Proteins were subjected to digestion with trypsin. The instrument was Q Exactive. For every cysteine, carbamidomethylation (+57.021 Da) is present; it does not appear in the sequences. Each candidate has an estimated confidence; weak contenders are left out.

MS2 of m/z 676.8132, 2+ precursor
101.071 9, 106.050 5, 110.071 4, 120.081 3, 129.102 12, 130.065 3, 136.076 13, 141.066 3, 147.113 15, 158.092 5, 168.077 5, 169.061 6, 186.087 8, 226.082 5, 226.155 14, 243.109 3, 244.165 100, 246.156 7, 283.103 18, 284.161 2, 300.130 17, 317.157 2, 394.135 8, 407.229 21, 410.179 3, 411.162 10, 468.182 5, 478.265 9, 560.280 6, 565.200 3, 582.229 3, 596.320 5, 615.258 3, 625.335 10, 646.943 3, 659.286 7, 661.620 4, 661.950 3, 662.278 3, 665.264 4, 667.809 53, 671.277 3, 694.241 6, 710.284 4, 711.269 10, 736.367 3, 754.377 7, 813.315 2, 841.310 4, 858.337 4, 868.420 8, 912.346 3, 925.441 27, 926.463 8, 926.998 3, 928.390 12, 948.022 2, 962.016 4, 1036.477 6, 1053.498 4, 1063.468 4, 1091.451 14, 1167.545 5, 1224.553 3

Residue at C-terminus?
K, that is, lysine.

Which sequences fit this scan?
#1 QGNQGNEFAYPK [0.99]

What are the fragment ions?
101.071 [a1] | 120.081 [immonium F] | 129.102 [y1-H2O] | 136.076 [immonium Y] | 147.113 [y1] | 158.092 [a2] | 168.077 [b2-H2O] | 169.061 [b2-NH3] | 186.087 [b2] | 226.155 [y2-H2O] | 243.109 [int(NQ)] | 244.165 [y2] | 283.103 [b3-NH3] | 300.130 [b3] | 407.229 [y3] | 410.179 [b4-H2O] | 411.162 [b4-NH3] | 468.182 [b5-NH3] | 478.265 [y4] | 582.229 [b6-NH3] | 625.335 [y5] | 667.809 [p-H2O++] | 710.284 [b7-H2O] | 711.269 [b7-NH3] | 736.367 [y6-H2O] | 754.377 [y6] | 858.337 [b8-NH3] | 868.420 [y7] | 925.441 [y8] | 928.390 [b9-H2O] | 1036.477 [y9-NH3] | 1053.498 [y9] | 1091.451 [b10-H2O] | 1167.545 [y10] | 1224.553 [y11]

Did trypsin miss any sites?
None present.

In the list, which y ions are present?
y1, y2, y3, y4, y5, y6, y7, y8, y9, y10 and y11.

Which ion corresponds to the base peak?
The annotation at m/z 244.165 is y2, which stands for the last 2 residues (PK), charge 1+.